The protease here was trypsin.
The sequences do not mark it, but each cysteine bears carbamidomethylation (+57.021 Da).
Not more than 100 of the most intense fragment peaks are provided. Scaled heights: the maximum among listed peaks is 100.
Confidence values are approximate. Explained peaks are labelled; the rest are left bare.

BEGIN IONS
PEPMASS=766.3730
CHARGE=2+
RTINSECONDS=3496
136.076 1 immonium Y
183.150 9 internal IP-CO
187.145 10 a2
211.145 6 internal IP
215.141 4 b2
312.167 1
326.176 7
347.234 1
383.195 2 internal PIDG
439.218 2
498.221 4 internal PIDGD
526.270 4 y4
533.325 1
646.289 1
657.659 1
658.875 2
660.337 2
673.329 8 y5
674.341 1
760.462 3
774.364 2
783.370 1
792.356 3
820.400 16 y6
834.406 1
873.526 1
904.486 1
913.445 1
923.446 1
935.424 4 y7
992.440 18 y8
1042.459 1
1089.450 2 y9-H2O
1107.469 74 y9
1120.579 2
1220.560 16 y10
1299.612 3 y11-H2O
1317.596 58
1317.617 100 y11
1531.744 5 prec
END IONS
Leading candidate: TIPIDGDFFSYTR
ID confidence: 99%
Molecular formula: C71H102N16O22
Calculated monoisotopic mass: 1530.7355 Da
Explained intensity: 75%
Observed mass: 1530.731 Da
Order not fixed by the main ion series: T1-I2, S10-R13